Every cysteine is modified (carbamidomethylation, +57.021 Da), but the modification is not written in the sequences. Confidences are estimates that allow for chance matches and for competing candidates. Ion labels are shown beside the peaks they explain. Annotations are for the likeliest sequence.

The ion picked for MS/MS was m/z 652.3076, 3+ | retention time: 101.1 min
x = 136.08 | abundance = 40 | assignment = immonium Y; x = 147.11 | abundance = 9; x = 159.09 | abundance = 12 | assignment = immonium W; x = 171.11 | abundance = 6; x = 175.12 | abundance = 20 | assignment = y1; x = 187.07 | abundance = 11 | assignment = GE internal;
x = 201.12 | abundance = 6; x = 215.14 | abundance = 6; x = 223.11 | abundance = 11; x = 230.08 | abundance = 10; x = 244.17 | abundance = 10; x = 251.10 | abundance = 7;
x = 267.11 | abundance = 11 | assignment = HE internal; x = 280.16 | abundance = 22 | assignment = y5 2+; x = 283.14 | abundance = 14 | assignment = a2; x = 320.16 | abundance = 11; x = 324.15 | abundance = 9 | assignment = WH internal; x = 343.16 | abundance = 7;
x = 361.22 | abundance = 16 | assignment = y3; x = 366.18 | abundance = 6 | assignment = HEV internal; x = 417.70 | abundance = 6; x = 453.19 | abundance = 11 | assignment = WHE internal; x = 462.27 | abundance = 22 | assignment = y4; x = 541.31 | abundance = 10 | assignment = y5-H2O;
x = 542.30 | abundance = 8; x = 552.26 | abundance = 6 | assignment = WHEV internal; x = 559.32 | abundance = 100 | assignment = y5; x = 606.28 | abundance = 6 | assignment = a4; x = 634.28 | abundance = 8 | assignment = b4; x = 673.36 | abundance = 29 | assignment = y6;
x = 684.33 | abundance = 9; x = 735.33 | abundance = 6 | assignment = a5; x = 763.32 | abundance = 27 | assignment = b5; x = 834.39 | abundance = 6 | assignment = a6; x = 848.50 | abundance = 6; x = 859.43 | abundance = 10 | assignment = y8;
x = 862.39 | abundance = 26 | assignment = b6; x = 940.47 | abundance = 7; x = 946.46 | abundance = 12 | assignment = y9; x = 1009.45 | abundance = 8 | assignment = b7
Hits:
  FYWHEVFSGENPTSVR (0.99)
Mods: none
Theoretical neutral mass: 1953.9010 Da
Mass error: +0.0 ppm
Share of listed intensity explained: 79%
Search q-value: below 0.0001
Observed mass: 1953.901 Da
Stretches of unproven order: F1-H4, G9-E10, S14-V15

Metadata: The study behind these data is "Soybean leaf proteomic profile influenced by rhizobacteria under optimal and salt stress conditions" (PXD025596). Organism: Glycine max. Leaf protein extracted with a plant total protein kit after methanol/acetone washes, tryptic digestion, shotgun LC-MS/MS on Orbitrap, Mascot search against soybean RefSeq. The proteins had been digested by trypsin. Acquisition instrument: Q Exactive HF.